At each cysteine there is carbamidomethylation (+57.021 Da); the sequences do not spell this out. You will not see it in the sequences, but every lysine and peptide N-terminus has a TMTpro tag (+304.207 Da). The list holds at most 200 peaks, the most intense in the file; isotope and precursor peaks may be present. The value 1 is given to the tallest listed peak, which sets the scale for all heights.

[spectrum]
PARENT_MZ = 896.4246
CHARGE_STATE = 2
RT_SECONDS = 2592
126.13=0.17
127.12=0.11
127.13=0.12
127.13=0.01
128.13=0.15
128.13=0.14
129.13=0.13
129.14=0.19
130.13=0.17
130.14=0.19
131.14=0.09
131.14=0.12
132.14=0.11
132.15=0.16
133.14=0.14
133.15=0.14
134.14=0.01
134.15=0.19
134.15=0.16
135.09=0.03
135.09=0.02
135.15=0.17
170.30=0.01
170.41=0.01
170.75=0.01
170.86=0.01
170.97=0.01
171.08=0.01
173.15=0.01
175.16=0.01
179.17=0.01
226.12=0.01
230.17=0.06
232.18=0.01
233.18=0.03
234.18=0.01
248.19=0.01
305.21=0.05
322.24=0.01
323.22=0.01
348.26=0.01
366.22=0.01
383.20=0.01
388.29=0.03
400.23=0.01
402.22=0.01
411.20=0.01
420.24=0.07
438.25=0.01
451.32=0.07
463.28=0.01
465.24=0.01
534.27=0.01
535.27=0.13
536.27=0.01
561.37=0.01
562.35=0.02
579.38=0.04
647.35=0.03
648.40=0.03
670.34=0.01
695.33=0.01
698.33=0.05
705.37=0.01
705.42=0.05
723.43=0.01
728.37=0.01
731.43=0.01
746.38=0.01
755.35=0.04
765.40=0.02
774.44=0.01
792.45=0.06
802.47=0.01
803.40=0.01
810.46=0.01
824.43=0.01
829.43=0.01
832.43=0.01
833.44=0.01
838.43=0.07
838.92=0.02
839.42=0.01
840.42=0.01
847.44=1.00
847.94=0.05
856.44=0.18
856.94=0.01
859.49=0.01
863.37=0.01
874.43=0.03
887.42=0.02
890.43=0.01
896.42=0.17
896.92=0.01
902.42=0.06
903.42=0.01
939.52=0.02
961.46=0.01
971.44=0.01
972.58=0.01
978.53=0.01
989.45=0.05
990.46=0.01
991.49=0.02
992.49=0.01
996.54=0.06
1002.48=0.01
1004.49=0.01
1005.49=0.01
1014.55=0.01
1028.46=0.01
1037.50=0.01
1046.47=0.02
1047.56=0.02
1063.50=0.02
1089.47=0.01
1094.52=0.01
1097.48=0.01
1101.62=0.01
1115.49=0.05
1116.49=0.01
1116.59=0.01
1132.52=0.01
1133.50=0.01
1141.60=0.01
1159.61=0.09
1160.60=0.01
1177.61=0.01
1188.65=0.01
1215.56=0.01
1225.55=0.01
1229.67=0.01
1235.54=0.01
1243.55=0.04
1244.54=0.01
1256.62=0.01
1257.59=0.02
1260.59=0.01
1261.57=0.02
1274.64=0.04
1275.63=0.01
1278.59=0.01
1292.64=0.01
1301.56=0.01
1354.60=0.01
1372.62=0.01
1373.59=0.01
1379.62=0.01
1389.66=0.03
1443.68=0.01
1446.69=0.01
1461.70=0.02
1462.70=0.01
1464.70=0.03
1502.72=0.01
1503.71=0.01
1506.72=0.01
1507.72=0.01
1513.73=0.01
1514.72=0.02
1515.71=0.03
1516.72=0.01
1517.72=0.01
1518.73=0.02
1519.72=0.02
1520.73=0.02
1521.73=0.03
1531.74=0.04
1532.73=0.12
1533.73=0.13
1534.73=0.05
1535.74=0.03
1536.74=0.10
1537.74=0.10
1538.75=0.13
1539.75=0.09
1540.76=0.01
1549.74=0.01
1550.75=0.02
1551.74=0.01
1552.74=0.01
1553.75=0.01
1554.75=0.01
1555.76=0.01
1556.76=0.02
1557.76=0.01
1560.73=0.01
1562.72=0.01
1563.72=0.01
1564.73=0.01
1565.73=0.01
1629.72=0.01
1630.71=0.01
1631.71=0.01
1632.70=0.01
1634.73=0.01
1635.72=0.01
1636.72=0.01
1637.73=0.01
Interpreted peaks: prec-H3PO4++ (847.44); reporter (130.14); reporter (129.14); reporter (134.15); reporter (130.13); prec++ (896.42); reporter (126.13); reporter (135.15); reporter (134.15); reporter (132.15); reporter (128.13); reporter (133.14); reporter (128.13); reporter (133.15); b2 (535.27); reporter (129.13); reporter (127.13); reporter (131.14); reporter (132.14); reporter (127.12); reporter (131.14); y8-H3PO4 (1159.61); y1 (451.32); b1 (420.24); b5 (902.42); y5-H3PO4 (792.45); y7-H3PO4 (996.54); b8-H3PO4 (1115.49); prec-H3PO4++ isotope (847.94); b3 (698.33); b6 (989.45); intact tag (305.21); y4-H3PO4 (705.42); y2 (579.38); y9-H3PO4 (1274.64); b4 (755.35); b9-H3PO4 (1243.55); y3-H3PO4 (648.40); a5 (874.43); y6-H3PO4 (939.52); b7 (1046.47); prec-H2O++ (887.42); y8 (1257.59); y2-NH3 (562.35); b6-H2O (971.44); a3 (670.34); y5 (890.43); y9 (1372.62); prec++ isotope (896.92); a6 (961.46); b7-H2O (1028.46); y9-H3PO4 isotope (1275.63); y8-H3PO4 isotope (1160.60); y2-H2O (561.37); b8-H3PO4 isotope (1116.49); b2 isotope (536.27); reporter (127.13); b6 isotope (990.46); y7 (1094.52); y9-H2O (1354.60); reporter (134.14); y4 (803.40); b5 isotope (903.42); y3 (746.38); y6 (1037.50); y3-H2O (728.37)
Best hit: DDYGFSGS[Phospho]QK
Match probability: 0.99
Other candidates: none found
Elemental formula: C63[13C]14H117N14[15N]4O28P
Calculated monoisotopic mass: 1790.8373 Da
Precursor error: -1.5 ppm
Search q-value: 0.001
Measured neutral mass: 1790.835 Da

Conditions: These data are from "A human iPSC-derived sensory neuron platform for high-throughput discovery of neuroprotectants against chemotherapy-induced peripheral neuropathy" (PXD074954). The sample was taken from Homo sapiens. The sample: run type: fraction series; extract: Fe-NTA phosphopeptide enrichment; fraction: 4. The digest was prepared with trypsin. The peptide ions were fragmented by HCD; the mass spectrometer was Orbitrap Ascend.